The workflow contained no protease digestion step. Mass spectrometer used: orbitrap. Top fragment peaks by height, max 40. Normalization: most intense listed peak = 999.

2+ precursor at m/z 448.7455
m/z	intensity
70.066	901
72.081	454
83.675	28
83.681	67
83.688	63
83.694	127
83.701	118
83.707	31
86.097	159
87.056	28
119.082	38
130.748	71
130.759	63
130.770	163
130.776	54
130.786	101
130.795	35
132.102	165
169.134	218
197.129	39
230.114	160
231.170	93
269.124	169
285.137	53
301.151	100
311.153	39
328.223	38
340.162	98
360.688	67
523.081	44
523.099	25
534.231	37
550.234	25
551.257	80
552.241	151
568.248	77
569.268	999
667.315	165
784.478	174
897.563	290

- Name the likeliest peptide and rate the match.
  {"TQAPGNPVL": "85%", "QTHTTPVL": "15%"}
More than one peptide fits the precursor and some of the fragments.

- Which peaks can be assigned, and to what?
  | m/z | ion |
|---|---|
| 132.102 | y_1 |
| 231.170 | y_2 |
| 328.223 | y_3 |
| 230.114 | b_2 |
| 301.151 | b_3 |
| 569.268 | b_6 |
| 551.257 | b_6-H2O |
| 552.241 | b_6-NH3 |
| 169.134 | internal PV-CO |
| 197.129 | internal PV |
| 269.124 | internal PGN |
| 340.162 | internal APGN |
| 70.066 | immonium P |
| 72.081 | immonium V |
| 86.097 | immonium L/I |
| 87.056 | immonium N |

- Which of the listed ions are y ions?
  y1, y2 and y3.